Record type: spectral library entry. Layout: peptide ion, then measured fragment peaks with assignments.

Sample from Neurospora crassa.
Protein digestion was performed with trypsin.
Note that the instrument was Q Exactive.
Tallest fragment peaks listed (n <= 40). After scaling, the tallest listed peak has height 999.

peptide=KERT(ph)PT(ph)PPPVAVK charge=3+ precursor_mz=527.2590
  104.053/417
  110.072/217
  129.102/999 y1-H2O
  130.087/645 y1-NH3
  136.062/166
  136.076/387
  146.063/684
  147.113/724 y1
  152.057/203
  174.058/389
  175.119/578
  181.097/290
  207.959/348
  246.156/233
  256.154/153
  268.166/188 int PVA
  276.170/162
  297.673/188 b5-H3PO4^2
  330.679/224
  339.192/388
  339.688/168
  354.228/211 y7^2
  365.216/200 int PPVA
  366.179/160
  374.690/407
  379.665/216
  388.178/441 b6-H3PO4^2
  436.707/152 b7-H3PO4^2
  439.233/265
  442.278/729
  462.273/292 int PPPVA
  480.256/158
  485.233/170 b8-H3PO4^2
  497.285/505 b4-H3PO4
  511.300/309
  513.339/226 y5
  595.325/154
  610.393/509 y6
  677.373/245
  707.452/414 y7
Probability correct: 0.99

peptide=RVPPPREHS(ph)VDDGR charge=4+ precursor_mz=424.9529
  110.072/453 H immonium
  112.087/139 R-NH3 immonium
  115.087/73
  116.071/65
  120.081/95 b2-NH3^2
  129.103/162
  141.102/157
  157.109/104 y1-H2O
  158.093/114 y1-NH3
  169.134/128
  175.120/183 y1
  177.118/85 b3^2
  211.156/81
  215.114/90 y2-NH3
  228.182/157 a2
  232.141/924 y2
  256.177/813 b2
  314.520/213
  346.858/163
  347.164/295 y3
  352.223/96 b6^2
  364.875/104
  370.550/999
  395.957/55
  396.205/71
  400.460/221 precursor-H3PO4^4
  400.711/184 precursor-H3PO4^4+i
  402.745/142
  416.743/133 b7^2
  418.225/84
  427.737/59
  456.900/53
  462.194/383 y4
  471.276/135
  472.179/53
  485.273/192 b8^2
  519.783/200 b9-H3PO4^2
  575.274/169 y10-H3PO4^2
  623.803/103 y11-H3PO4^2
  660.358/53
Probability correct: 0.99

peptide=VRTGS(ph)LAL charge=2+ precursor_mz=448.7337
  109.077/202
  110.072/232
  112.088/109 R-NH3 immonium
  115.087/97
  120.081/141
  129.103/214
  130.086/98
  132.102/964 y1
  136.076/144
  141.102/122
  147.113/81
  149.023/135
  157.097/112
  158.093/87
  167.082/95
  175.119/421
  185.092/96
  196.109/75
  203.139/174 y2
  233.150/784
  239.151/171 b2-NH3
  247.148/108
  251.150/82
  272.172/114
  282.684/208
  284.681/264
  362.028/99
  368.235/81
  385.256/122
  396.236/151 b4-H2O
  414.246/90 b4
  472.291/102
  483.268/546 b5-H3PO4
  564.363/86
  568.358/594
  569.349/303
  596.352/999 b6-H3PO4
  639.394/586
  656.375/120
  667.390/496 b7-H3PO4
Probability correct: 0.95